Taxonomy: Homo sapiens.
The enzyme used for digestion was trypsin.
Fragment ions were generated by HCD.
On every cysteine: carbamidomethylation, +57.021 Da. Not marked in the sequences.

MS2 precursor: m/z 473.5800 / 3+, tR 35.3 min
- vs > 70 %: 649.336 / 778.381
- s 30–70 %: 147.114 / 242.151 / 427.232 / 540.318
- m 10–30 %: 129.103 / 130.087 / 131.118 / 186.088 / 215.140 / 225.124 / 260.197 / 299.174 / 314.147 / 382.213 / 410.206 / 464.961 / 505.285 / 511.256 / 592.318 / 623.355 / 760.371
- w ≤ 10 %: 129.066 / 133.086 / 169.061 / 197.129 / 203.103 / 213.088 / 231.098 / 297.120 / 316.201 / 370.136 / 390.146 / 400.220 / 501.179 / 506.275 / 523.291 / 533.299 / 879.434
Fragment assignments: y1 +K at 147.114; y2 +I at 260.197; y4 +NM at 505.285; y5 +S at 592.318; y6 +G at 649.336; y7 +E at 778.381; y8 +T at 879.434; b2 +LQ at 242.151; b3 +G at 299.174; b4 +Q at 427.232; b5 +I at 540.318; y1-18 at 129.103; y1-17 at 130.087; y7-18 at 760.371; b2-17 at 225.124; b4-17 at 410.206; b5-17 at 523.291; b6-18 at 623.355; internal-QG at 186.088; internal-IT-18 at 197.129; internal-TE-28 at 203.103; internal-TE-18 at 213.088; internal-IT at 215.140; internal-TE at 231.098; internal-QGQ at 314.147; internal-GSNM at 390.146; internal-GQIT at 400.220
Suggested sequence: LQGQITEGSNMIK
Confidence: probable
Error: -3.8 ppm
Share of listed intensity explained: 85%
Backbone bonds with an ion: 10 of 12
Protein match: Histone acetyltransferase KAT7 (KAT7, O95251)
Location: 326-338
Observed mass: 1417.718 Da
Order not fixed by the main ion series: L1-Q2, N10-M11